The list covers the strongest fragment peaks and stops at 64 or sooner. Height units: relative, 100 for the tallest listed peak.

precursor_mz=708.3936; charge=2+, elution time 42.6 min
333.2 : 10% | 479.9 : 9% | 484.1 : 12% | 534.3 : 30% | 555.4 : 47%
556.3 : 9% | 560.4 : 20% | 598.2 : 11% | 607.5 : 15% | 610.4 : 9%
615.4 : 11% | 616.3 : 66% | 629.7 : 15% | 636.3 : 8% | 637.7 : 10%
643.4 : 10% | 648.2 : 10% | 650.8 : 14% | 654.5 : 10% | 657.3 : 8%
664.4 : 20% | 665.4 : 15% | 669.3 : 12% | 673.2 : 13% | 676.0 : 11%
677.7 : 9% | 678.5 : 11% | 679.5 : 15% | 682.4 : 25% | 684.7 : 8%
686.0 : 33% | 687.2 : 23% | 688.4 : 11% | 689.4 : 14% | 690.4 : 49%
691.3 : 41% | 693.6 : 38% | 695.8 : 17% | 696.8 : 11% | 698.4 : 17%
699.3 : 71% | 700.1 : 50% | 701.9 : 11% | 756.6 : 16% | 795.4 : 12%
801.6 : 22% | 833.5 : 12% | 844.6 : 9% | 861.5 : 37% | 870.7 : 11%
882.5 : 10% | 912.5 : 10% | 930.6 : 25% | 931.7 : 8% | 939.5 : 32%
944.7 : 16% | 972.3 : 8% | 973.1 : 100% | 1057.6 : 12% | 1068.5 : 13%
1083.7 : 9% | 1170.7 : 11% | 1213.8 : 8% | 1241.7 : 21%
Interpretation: SGGQREFVPVLAR
Estimated confidence: 99%
Modified residues: none | Molecular formula: C62H102N20O18 | Theoretical neutral mass: 1414.7681 Da | Precursor error: +3.2 ppm | Intensity explained: 25%
Assigned peaks: 555.4 [y5]; 556.3 [y5 isotope]; 598.2 [b6-NH3]; 615.4 [b6]; 654.5 [y6]; 699.3 [prec-H2O^2+]; 801.6 [y7]; 833.5 [a8]; 861.5 [b8]; 930.6 [y8]; 931.7 [y8 isotope]; 1057.6 [b10]; 1170.7 [b11]; 1213.8 [a12]; 1241.7 [b12]

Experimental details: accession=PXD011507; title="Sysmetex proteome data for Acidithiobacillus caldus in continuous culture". Species of origin: Acidithiobacillus caldus. Experimental condition: strain: DSM 8584; genome: GCF_000175575.2; setting: axenic continuous culture, 38 °C; medium: Mackintosh basal salt medium with 5 mM potassium tetrathionate, pH 2.0. Protein digestion was performed with trypsin. Acquisition details: instrument LTQ Orbitrap Elite, fragmentation CID. Fragment masses are of low resolution, good to about 0.5 m/z.